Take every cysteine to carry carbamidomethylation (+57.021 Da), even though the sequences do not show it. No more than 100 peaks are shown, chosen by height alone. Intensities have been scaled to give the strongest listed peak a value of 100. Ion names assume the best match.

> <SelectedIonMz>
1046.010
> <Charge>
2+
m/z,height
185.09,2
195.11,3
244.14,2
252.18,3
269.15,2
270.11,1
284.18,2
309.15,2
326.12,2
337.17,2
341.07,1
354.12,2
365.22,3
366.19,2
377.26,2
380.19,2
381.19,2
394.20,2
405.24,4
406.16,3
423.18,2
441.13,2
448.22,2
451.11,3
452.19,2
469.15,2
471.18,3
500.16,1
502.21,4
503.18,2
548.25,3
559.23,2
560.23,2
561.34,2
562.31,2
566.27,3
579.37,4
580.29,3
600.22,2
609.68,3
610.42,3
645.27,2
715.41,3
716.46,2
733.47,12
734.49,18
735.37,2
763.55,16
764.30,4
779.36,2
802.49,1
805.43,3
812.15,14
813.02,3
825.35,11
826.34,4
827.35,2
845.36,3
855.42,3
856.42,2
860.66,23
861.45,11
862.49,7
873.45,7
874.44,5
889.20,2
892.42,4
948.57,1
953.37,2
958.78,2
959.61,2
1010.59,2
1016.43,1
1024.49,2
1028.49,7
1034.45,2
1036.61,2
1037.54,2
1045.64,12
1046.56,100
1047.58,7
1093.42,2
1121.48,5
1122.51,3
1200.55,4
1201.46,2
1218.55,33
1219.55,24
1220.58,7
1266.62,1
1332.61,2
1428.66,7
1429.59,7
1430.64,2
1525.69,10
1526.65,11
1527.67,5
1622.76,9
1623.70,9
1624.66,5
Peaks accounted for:
* 185.09 = y1
* 471.18 = y5
* 600.22 = y6
* 825.35 = y9
* 953.37 = y10
* 1024.49 = y11
* 1121.48 = y12
* 561.34 = y12^2
* 1218.55 = y13
* 609.68 = y13^2
* 1428.66 = y15
* 1525.69 = y16
* 763.55 = y16^2
* 1622.76 = y17
* 812.15 = y17^2
* 860.66 = y18^2
* 244.14 = b3
* 469.15 = b6
* 566.27 = b7
* 873.45 = b10
* 1266.62 = b14
* 1200.55 = y13-H2O
* 354.12 = b5-H2O
* 451.11 = b6-H2O
* 548.25 = b7-H2O
* 645.27 = b8-H2O
* 855.42 = b10-H2O
* 441.13 = a6
* 845.36 = a10
* 826.34 = y9 isotope
* 1122.51 = y12 isotope
* 1219.55 = y13 isotope
* 1526.65 = y16 isotope
* 1623.70 = y17 isotope
Leading candidate: GEGAGPPPPLPPAQPGAEGGGDR[+10.0083]
Estimated probability: 99%
PTMs: a heavy SILAC label on R23
Molecular formula: C83[13C]6H137N23[15N]4O31
Calculated monoisotopic mass: 2090.0056 Da
Neutral mass: 2090.005 Da

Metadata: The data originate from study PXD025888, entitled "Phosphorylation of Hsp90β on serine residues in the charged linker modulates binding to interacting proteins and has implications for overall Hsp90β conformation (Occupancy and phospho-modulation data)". Material from Homo sapiens was analysed. Instrument of acquisition: Orbitrap Fusion. Fragment m/z values are accurate only to about 0.5.